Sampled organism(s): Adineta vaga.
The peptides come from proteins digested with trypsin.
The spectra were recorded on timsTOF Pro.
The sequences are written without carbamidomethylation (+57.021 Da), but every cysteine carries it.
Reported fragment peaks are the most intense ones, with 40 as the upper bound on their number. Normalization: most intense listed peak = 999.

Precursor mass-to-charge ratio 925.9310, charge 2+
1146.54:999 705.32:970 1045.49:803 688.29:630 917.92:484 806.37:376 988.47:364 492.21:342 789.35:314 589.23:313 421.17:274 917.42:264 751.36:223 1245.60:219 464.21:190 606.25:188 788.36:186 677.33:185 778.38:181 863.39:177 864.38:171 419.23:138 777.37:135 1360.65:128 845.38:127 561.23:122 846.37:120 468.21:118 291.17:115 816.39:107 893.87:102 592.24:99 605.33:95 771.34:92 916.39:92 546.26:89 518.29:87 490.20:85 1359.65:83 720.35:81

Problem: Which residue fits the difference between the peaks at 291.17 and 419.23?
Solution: The gap comes to 128.06. The residue that fits is glutamine (Q), residue mass 128.06.

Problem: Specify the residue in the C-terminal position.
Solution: Lysine [K].

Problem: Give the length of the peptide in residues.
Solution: It has 19 residues.

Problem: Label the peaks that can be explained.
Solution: 291.17 [y3 +GSK], 419.23 [y4 +Q], 518.29 [y5 +V], 605.33 [y6 +S], 720.35 [y7 +D], 777.37 [y8 +G], 988.47 [y10 +PN], 1045.49 [y11 +G], 1146.54 [y12 +T], 1245.60 [y13 +V], 1359.65 [y14 +N], 751.36 [y16(2+) +AA], 421.17 [b4], 492.21 [b5 +A], 606.25 [b6 +N], 705.32 [b7 +V], 806.37 [b8 +T], 863.39 [b9 +G], 589.23 [b6-NH3], 688.29 [b7-NH3], 788.36 [b8-H2O], 789.35 [b8-NH3], 845.38 [b9-H2O], 846.37 [b9-NH3], 464.21 [a5], 677.33 [a7], 778.38 [a8], 917.42 [p-NH3(2+)], 917.92 [p-NH3(2+)+i], 1360.65 [y14+i]

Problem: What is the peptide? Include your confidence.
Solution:
- GYEAANVTGPNGDSVQGSK (0.99)